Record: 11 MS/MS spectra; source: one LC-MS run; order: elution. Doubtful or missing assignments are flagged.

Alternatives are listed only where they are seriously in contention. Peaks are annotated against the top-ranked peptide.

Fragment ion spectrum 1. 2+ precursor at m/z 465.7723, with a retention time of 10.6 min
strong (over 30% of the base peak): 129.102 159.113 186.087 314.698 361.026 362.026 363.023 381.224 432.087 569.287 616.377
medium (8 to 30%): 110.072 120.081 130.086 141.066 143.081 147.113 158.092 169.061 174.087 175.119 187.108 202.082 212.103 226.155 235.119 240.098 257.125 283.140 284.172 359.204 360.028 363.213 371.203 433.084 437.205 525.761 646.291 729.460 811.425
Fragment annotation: 147.113 (y1 +K); 616.377 (y5); 729.460 (y6 +L); 202.082 (b2 +NS); 129.102 (y1-H2O); 130.086 (y1-NH3); 174.087 (a2)
Leading candidate: NSLGAK[GG]VK
Estimated confidence: 0.90
Elemental formula: C39H71N13O13 | Cleavages seen: 3 of 7 | Protein's organism: Phaffia rhodozyma

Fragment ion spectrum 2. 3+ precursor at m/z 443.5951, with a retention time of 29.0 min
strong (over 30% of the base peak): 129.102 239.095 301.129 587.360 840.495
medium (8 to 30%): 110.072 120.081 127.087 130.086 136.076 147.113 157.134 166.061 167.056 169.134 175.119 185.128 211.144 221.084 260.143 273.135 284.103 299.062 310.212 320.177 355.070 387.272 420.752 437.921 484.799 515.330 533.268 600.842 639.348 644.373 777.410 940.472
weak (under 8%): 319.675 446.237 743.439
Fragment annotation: 175.119 (y1 +R); 387.272 (y3 +VL); 515.330 (y4 +Q); 644.373 (y5 +E); 743.439 (y6 +V); 840.495 (y7 +P); 420.752 (y7++); 484.799 (y8++ +K); 600.842 (y10++ +TM); 437.921 (prec-NH3+++)
Leading candidate: KTMKPVEQVLR
Estimated confidence: 0.99
Elemental formula: C58H105N17O16S | Cleavages seen: 8 of 10 | Protein's organism: Phaffia rhodozyma

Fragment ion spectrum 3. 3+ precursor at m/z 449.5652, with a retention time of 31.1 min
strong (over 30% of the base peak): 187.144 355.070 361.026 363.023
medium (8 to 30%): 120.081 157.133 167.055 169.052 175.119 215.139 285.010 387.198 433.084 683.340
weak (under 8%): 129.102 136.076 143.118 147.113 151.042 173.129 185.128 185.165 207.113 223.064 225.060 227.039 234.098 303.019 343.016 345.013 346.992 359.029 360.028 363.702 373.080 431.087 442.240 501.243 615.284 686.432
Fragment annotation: 175.119 (y1 +R); 387.198 (y3 +PD); 501.243 (y4 +N); 615.284 (y5 +N); 185.128 (b2 +AL); 157.133 (a2); 120.081 (imm. F)
Leading candidate: ALK[GG]ASFNNPDR
Estimated confidence: 0.90
Elemental formula: C57H91N19O19 | Cleavages seen: 5 of 10 | Protein's organism: Phaffia rhodozyma

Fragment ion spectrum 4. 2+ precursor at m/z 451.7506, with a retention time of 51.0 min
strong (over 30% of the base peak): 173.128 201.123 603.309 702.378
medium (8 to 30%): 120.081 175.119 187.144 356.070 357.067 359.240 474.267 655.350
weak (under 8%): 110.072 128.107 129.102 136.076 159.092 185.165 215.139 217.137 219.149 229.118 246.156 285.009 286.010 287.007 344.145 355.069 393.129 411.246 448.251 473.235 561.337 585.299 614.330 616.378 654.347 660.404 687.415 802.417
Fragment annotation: 175.119 (y1 +R); 246.156 (y2 +A); 359.240 (y3 +I); 474.267 (y4 +D); 603.309 (y5 +E); 702.378 (y6 +V); 201.123 (b2 +SI); 585.299 (y5-H2O); 173.128 (a2); 229.118 (int(VE)); 344.145 (int(VED))
Leading candidate: SIVEDIAR
Estimated confidence: 0.99
Elemental formula: C38H67N11O14 | Cleavages seen: 6 of 7 | Protein's organism: Phaffia rhodozyma

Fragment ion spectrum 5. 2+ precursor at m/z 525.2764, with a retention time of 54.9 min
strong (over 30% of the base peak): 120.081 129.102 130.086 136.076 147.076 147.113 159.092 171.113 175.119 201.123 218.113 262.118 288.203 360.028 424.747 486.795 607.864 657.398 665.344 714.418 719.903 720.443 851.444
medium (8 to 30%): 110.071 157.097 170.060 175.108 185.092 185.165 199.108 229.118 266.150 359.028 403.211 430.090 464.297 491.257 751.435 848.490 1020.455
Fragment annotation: 175.119 (y1 +R); 403.211 (y3 +PM); 665.344 (y5 +YV); 851.444 (y7 +SV); 199.108 (b2 +TP); 171.113 (a2); 136.076 (imm. Y)
Leading candidate: TPSVYVPMR
Estimated confidence: 0.98
Elemental formula: C47H76N12O13S | Cleavages seen: 4 of 8 | Protein's organism: Phaffia rhodozyma

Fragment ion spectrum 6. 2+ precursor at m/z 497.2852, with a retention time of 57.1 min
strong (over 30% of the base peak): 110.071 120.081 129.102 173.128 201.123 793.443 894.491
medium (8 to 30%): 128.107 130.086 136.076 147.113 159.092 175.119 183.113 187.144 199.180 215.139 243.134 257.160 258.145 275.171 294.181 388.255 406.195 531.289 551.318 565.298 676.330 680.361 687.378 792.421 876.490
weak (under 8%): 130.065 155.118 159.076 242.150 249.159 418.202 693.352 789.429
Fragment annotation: 147.113 (y1 +K); 275.171 (y2 +Q); 388.255 (y3 +L); 551.318 (y4 +Y); 680.361 (y5 +E); 793.443 (y6 +L); 894.491 (y7 +T); 201.123 (b2 +VT); 129.102 (y1-H2O); 130.086 (y1-NH3); 257.160 (y2-H2O); 258.145 (y2-NH3); 876.490 (y7-H2O); 183.113 (b2-H2O); 173.128 (a2); 187.144 (int(TL-CO)); 215.139 (int(TL)); 242.150 (int(LQ)); 243.134 (int(LE)); 406.195 (int(LEY)); 136.076 (imm. Y)
Leading candidate: VTLEYLQK
Estimated confidence: 0.99
Elemental formula: C46H76N10O14 | Cleavages seen: 7 of 7 | Protein's organism: Phaffia rhodozyma

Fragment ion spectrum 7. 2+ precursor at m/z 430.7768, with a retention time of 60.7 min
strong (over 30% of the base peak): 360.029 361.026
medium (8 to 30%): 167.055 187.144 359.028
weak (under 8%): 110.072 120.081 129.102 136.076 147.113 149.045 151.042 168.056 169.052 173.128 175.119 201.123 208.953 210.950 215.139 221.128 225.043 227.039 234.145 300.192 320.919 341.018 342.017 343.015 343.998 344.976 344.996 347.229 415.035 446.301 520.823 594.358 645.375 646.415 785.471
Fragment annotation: 147.113 (y1 +K); 234.145 (y2 +S); 347.229 (y3 +L); 446.301 (y4 +V); 646.415 (y6 +SL); 215.139 (b2 +TL); 129.102 (y1-H2O); 187.144 (a2)
Leading candidate: TLSLVLSK
Estimated confidence: 0.90
Elemental formula: C39H73N9O12 | Cleavages seen: 5 of 7 | Protein's organism: Phaffia rhodozyma

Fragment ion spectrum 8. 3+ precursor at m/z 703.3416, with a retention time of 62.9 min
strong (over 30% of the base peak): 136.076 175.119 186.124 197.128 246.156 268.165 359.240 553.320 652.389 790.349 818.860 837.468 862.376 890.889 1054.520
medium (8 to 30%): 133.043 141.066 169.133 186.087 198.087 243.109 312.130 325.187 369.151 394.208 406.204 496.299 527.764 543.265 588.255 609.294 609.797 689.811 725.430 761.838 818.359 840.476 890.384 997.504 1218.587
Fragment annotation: 175.119 (y1 +R); 406.204 (y4 +SSG); 543.265 (y5 +H); 997.504 (y10); 186.124 (a2)
Leading candidate: NVEGTHGWVMGGLQVHSSGR
Estimated confidence: 0.60

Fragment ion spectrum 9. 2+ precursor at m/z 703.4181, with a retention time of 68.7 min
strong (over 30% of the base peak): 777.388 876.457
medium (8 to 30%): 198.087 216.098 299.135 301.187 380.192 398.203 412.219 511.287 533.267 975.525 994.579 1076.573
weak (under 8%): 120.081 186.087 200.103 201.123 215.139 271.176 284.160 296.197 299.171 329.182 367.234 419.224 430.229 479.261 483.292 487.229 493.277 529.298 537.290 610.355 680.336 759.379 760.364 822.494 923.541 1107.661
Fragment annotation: 822.494 (y8); 923.541 (y9 +T); 994.579 (y10 +A); 1107.661 (y11 +L); 200.103 (b3 +AGA); 299.171 (b4 +V); 483.292 (b6 +LA); 271.176 (a4)
Leading candidate: AGAVLATGILHAGVR
Estimated confidence: 0.90
Elemental formula: C62H108N20O17 | Cleavages seen: 5 of 14 | Protein's organism: Phaffia rhodozyma
Likely co-fragmented peptide: GSALTVVPFNQGSK, charge 2, m/z 702.88; its peaks: 216.098 (b3); 329.182 (b4); 419.224 (y4); 430.229 (b5); 529.298 (b6); 533.267 (y5); 680.336 (y6); 777.388 (y7); 876.457 (y8); 975.525 (y9); 1076.573 (y10)

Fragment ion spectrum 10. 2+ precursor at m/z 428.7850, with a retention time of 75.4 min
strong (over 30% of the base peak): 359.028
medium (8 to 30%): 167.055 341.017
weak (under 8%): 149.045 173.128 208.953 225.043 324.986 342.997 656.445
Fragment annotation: 656.445 (y6); 173.128 (a2)
Leading candidate: SLGLVVLR
Estimated confidence: 0.60

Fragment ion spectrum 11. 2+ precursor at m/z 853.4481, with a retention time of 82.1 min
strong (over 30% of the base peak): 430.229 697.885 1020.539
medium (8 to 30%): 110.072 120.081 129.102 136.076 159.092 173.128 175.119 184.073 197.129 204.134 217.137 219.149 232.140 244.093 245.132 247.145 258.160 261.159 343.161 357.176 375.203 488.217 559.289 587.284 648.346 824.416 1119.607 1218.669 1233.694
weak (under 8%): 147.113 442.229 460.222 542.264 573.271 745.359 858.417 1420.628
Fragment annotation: 147.113 (y1 +K); 824.416 (y8); 1020.539 (y10 +PV); 1119.607 (y11 +V); 1218.669 (y12 +V); 245.132 (b2 +ML); 488.217 (b5 +GGE); 587.284 (b6 +V); 129.102 (y1-H2O); 217.137 (a2); 460.222 (a5); 559.289 (a6); 244.093 (int(GGE)); 343.161 (int(GGEV)); 357.176 (int(LGGE)); 442.229 (int(PVTSG))
Leading candidate: MLGGEVVPVTSGSMTLK
Estimated confidence: 0.90
Elemental formula: C73H128N18O24S2 | Cleavages seen: 6 of 16 | Protein's organism: Phaffia rhodozyma

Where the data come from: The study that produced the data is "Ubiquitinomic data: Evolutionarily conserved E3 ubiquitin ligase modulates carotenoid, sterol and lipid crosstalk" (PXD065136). Source organism: Phaffia rhodozyma. The study asks how the E3 ubiquitin ligase PTR1 regulates carotenoid, sterol and lipid metabolism in the astaxanthin-producing yeast Xanthophyllomyces dendrorhous. Ubiquitinated peptides from wild-type strain CBS 6938 cells were compared with those from a PTR1-disrupted mutant. Sample details: strain: CBS 6938; genotype: wild type; material: cells; time: 12 h culture; extract: K-ε-GG ubiquitin remnant peptide enrichment. For digestion, trypsin was used. Spectra were acquired by HCD fragmentation; the instrument was Q Exactive HF-X.